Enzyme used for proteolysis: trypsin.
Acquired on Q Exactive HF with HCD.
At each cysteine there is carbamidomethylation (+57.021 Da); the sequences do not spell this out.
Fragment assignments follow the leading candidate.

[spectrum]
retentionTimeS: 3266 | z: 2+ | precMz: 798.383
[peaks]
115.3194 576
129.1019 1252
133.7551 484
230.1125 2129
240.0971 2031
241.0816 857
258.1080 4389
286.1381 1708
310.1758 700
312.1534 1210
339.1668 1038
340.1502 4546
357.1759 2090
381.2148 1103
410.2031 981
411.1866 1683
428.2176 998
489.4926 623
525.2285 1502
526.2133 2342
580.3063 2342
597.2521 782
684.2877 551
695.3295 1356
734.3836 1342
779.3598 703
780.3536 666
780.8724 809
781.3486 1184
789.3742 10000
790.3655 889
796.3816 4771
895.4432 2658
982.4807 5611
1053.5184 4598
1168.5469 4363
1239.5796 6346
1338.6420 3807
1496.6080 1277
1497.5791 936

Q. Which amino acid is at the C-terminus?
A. K, that is, lysine.

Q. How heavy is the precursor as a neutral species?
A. (m/z − 1.00728) × 2 = 1594.751 Da.

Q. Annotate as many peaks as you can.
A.
| m/z | ion |
|---|---|
| 310.18 | y2 |
| 381.21 | y3 |
| 580.31 | y5 |
| 695.33 | y6 |
| 796.38 | y7 |
| 895.44 | y8 |
| 982.48 | y9 |
| 1053.52 | y10 |
| 1168.55 | y11 |
| 1239.58 | y12 |
| 1338.64 | y13 |
| 258.11 | b2 |
| 357.18 | b3 |
| 428.22 | b4 |
| 129.10 | y1-H2O |
| 779.36 | y7-NH3 |
| 240.10 | b2-H2O |
| 241.08 | b2-NH3 |
| 339.17 | b3-H2O |
| 340.15 | b3-NH3 |
| 410.20 | b4-H2O |
| 411.19 | b4-NH3 |
| 525.23 | b5-H2O |
| 526.21 | b5-NH3 |
| 597.25 | b6-NH3 |
| 684.29 | b7-NH3 |
| 230.11 | a2 |
| 789.37 | parent-H2O++ |
| 286.14 | internal-VAD |

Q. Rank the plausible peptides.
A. QEVADASVTDAQAYK
Posterior probability: 0.99